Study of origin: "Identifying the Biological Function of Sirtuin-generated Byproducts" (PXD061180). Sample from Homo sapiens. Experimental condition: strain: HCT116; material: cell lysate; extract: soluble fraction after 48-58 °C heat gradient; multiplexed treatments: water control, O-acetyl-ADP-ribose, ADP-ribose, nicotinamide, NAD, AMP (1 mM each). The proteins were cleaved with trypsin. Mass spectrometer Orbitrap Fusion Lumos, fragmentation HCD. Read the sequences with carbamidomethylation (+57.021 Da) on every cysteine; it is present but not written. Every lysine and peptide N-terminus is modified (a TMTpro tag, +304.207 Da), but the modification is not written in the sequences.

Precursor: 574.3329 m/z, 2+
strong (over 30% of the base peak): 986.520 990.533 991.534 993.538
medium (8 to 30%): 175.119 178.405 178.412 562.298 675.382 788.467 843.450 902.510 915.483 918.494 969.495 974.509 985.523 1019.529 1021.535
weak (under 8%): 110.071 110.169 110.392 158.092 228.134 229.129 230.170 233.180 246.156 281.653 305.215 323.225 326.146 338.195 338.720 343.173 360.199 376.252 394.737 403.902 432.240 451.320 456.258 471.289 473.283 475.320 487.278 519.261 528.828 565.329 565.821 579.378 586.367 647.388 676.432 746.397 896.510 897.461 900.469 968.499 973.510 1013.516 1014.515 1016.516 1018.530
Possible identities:
#1 PCILNAR | confident
Modified residues: only the fixed ones | Elemental formula: C43[13C]7H87N13[15N]2O13S | Mass error: +0.7 ppm | Cleavages seen: 6 of 6 | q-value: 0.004 | Observed mass: 1146.651 Da | Specificity: one end was not made by the enzyme
Fragment matches:
ion	m/z
y(1)-NH3	158.092
y(1)	175.119
y(2)-NH3	229.129
y(2)	246.156
intact tag	305.215
y(3)-NH3	343.173
y(3)	360.199
y(4)-NH3	456.258
y(4)	473.283
b(2)	562.298
parent-H2O++	565.329
parent-NH3++	565.821
y(5)	586.367
a(3)	647.388
b(3)	675.382
y(6)	746.397
b(4)	788.467
b(5)	902.510